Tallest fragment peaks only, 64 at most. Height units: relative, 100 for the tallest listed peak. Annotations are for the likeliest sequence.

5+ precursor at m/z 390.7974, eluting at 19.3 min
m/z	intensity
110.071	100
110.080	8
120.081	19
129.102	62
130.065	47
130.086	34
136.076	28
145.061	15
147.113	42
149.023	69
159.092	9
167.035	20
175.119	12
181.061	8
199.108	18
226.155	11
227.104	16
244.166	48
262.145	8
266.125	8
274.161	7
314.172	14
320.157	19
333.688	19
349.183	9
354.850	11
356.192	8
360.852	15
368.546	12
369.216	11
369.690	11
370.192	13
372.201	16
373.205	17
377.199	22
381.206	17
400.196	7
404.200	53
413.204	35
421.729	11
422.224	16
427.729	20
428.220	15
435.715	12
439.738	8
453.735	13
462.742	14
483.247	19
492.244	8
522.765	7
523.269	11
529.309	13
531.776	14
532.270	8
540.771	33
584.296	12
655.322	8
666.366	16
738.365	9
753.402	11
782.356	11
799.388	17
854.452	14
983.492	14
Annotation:
110.07	imm(H)
129.10	y1-18
147.11	y1
130.09	y1-17
540.77	y9(2+)
377.20	y6(2+)
427.73	y7(2+)
483.25	y8-18(2+)
333.69	y5(2+)
199.11	PE-28 internal
373.21	y3
799.39	b7
372.20	b3
227.10	PE internal
666.37	y5
360.85	y9(3+)
145.06	SG internal
854.45	y7
531.78	y9-18(2+)
983.49	y8
529.31	y4
435.72	b8(2+)
753.40	y6
782.36	b7-17
159.09	imm(W)
492.24	y8(2+)
532.27	y9-17(2+)
655.32	b5
400.20	b7(2+)
Best match: SQRPWSGAPETSHRPEK (confident)
Modifications: none
Theoretical neutral mass: 1948.9504 Da
Share of listed intensity explained: 49%
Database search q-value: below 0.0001
Source protein: Arf-GAP with Rho-GAP domain, ANK repeat and PH domain-containing protein 1 (ARAP1, Q96P48)
Location: 1319-1335
Protein's organism: Homo sapiens
Observed mass: 1948.951 Da

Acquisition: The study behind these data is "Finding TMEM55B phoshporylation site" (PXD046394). organism=Homo sapiens. The study asks how the lysosomal protein TMEM55B responds to oxidative stress, including its interactors, phosphorylation and ubiquitination. GFP-tagged wild-type TMEM55B was pulled down from U2OS cells treated with or without sodium arsenite, and the bound proteins were identified by mass spectrometry. Sample details: strain: U2OS; material: cells; genotype: TMEM55B wild type-GFP expression (adenovirus); treatment: sodium arsenite; dose: 300 µM; time: 2 h; extract: GFP pull-down, gel band, chymotrypsin digest. Fragment spectra were generated by HCD and measured on Orbitrap Fusion Lumos.